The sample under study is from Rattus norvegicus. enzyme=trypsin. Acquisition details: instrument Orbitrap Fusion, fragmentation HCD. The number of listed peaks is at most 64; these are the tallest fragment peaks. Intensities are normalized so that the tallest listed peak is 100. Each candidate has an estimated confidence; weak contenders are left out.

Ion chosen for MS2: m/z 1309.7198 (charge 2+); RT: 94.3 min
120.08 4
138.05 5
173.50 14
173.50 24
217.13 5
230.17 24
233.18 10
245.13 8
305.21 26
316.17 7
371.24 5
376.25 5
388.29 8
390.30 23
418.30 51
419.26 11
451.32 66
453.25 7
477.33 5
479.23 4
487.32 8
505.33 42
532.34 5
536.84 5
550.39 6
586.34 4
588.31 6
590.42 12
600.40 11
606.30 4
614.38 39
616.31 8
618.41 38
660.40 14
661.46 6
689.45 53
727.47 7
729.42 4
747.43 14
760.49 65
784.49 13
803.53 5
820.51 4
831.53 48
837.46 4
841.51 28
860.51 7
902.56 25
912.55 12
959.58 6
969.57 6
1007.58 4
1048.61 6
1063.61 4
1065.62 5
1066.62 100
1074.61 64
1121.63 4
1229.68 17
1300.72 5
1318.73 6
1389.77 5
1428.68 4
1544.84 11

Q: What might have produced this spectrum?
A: [TMTpro]-LSLAAAAGDPFAYPGAGGLYK[TMTpro] (strong, 90%)

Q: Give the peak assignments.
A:
- y8, 1066.62
- y1, 451.32
- b5, 760.49
- b9, 1074.61
- b4, 689.45
- b1, 418.30
- b6, 831.53
- b2, 505.33
- y2, 614.38
- b3, 618.41
- y5, 841.51
- tag ion, 305.21
- b7, 902.56
- a1, 390.30
- y9, 1229.68
- y4, 784.49
- a3, 590.42
- y6, 912.55
- b3-H2O, 600.40
- y12, 1544.84
- b2-H2O, 487.32
- internal PF, 245.13
- internal PFA, 316.17
- y3, 727.47
- internal PGAGGL, 453.25
- b11, 1318.73
- y7, 969.57
- a4, 661.46
- b8, 959.58
- y10, 1300.72
- internal PF-CO, 217.13
- b12, 1389.77
- a6, 803.53
- a2, 477.33
- internal PFAY, 479.23
- imm. F, 120.08

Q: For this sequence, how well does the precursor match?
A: m/z calculated: 1309.7273. Resulting error: -5.8 ppm.

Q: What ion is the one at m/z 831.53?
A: Identity of m/z 831.53: b6 - the first 6 residues (LSLAAA), charge 1+.